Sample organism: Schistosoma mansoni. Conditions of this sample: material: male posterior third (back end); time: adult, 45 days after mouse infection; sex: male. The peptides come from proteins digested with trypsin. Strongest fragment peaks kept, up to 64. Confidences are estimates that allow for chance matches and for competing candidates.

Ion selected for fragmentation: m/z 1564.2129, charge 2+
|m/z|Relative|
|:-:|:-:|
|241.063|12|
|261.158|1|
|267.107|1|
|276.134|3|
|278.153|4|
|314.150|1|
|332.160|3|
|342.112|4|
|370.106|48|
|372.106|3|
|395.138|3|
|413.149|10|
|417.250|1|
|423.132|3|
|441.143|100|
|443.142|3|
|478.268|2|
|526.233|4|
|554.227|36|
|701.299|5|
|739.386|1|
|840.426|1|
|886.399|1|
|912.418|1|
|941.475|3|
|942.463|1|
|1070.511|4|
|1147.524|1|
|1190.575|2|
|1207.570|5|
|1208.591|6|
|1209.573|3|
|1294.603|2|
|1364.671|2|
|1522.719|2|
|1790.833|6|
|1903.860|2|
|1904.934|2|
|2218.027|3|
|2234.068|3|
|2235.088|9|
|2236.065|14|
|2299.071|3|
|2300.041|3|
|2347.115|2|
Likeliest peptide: C(+39.99)PEALFQPSFLGM(+15.99)ESAGVHETTFNSIMK
Probability correct: 30%
Alternatives: C(+39.99)PEALFQP(+15.99)SFLGMESAGVHETTFNSIMK (confidence 5%); anything else (confidence 65%)
Measured neutral mass: 3126.411 Da
Fragment annotation, assuming the first:
y2 278.153
y4 478.268
y6 739.386
y7 840.426
y8 941.475
y9 1070.511
y10 1207.570
y21 2299.071
b2 241.063
b3 370.106
b4 441.143
b5 554.227
b6 701.299
y17-CH4SO 1790.833
b4-H2O 423.132
a3 342.112
a4 413.149
a5 526.233
internal LF 261.158
internal HE 267.107
internal FQ 276.134
internal PSF-H2O 314.150
internal PSF 332.160